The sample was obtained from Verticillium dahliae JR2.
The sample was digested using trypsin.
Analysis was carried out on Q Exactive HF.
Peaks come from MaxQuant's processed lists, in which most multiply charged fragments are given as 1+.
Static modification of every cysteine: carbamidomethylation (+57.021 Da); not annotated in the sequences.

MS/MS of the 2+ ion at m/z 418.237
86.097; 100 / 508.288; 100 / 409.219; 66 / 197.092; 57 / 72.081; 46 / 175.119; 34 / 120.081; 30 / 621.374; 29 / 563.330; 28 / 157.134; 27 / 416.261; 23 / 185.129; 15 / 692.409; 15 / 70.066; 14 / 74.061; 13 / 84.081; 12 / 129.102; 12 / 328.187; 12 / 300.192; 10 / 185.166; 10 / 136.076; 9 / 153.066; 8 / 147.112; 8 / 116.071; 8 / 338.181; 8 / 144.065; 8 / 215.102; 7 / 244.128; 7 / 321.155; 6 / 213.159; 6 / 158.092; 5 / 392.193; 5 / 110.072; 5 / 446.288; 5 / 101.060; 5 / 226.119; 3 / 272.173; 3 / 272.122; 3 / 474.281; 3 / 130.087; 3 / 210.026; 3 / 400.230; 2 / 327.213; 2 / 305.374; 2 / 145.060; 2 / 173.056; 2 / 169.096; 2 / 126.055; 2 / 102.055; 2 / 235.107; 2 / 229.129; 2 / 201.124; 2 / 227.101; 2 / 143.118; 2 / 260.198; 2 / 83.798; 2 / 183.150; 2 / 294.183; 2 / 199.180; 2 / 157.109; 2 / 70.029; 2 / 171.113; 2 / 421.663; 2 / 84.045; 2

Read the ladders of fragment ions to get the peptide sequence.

The precursor's neutral mass is 834.459 Da, given m/z 418.237 and charge 2+.

The y-ion series, read from the C-terminus, with a start of 19.018 (water plus a proton):
y1 175.119: +156.101 = R
y2 338.181: +163.062 = Y
y3 409.219: +71.038 = A
y4 508.288: +99.069 = V
y5 621.374: +113.086 = L/I
y6 692.409: +71.035 = A
Last y ion to MH+: 143.06 = T with the terminal +42.01

The b series is read from the N-terminus and starts from a proton (1.007):
b1 144.065: +143.058 = T with the terminal +42.01
b2 215.102: +71.037 = A
b3 328.187: +113.085 = L/I

(ac)-TALVAYR matches; calculated mass 834.460 Da. Note that the steps do not separate L from I.

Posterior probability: 0.99
Annotation: imm(V) at 72.081, imm(T) at 74.061, imm(L/I) at 86.097, a1 at 116.071, imm(Y) at 136.076, int. VA-CO at 143.118, b1 at 144.065, y1-H2O at 157.109, int. AL-CO at 157.134, y1-NH3 at 158.092, int. VA at 171.113, y1 at 175.119, int. AL at 185.129, int. LV-CO at 185.166, b2-H2O at 197.092, int. LV at 213.159, b2 at 215.102, int. AY at 235.107, a3 at 300.192, y2-NH3 at 321.155, b3 at 328.187, y2 at 338.181, y3-NH3 at 392.193, y3 at 409.219, y4 at 508.288, y5 at 621.374, y6 at 692.409